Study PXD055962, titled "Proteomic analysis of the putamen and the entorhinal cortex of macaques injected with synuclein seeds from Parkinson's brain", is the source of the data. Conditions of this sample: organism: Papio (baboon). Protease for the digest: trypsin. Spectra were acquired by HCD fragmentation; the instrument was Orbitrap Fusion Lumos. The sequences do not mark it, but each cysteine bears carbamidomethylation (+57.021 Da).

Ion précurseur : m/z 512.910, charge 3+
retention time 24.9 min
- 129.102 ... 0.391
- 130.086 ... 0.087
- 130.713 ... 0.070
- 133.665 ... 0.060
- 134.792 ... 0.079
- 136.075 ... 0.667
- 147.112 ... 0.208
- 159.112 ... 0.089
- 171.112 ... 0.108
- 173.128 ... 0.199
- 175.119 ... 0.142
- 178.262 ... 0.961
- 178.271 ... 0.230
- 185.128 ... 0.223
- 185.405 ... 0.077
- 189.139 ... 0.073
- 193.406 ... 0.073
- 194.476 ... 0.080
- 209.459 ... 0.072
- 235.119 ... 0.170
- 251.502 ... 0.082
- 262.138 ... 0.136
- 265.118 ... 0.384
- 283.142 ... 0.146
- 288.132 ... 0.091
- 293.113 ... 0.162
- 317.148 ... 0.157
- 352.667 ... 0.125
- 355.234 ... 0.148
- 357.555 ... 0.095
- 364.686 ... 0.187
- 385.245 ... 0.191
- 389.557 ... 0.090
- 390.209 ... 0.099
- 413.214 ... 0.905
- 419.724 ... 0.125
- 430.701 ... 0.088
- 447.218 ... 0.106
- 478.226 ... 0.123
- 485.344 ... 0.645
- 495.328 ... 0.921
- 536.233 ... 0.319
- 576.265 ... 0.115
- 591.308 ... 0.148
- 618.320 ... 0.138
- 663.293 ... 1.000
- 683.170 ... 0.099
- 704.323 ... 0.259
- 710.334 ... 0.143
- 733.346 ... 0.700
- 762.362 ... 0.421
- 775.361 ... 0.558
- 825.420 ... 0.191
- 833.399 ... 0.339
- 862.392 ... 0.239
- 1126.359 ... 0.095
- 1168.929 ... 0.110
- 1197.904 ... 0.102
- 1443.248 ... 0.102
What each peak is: 129.102 = y1-H2O, 130.086 = y1-NH3, 136.075 = immonium Y, 147.112 = y1, 262.138 = y2, 317.148 = b5(2+), 352.667 = b6(2+), 447.218 = y4, 536.233 = b4, 576.265 = y5, 663.293 = y6, 704.323 = b6, 762.362 = y7, 775.361 = b7, 833.399 = y8
Possible peptides: {"DKYEPAAVSEQGDK": "99%"}
Bonds covered: 9 of 13
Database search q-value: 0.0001
Protein: Sodium/potassium-transporting ATPase subunit alpha (ATP1A1, A0A2I3LI24)
Position in protein: 39-52
Residues whose order the peaks leave open: D1-E4, Q11-G12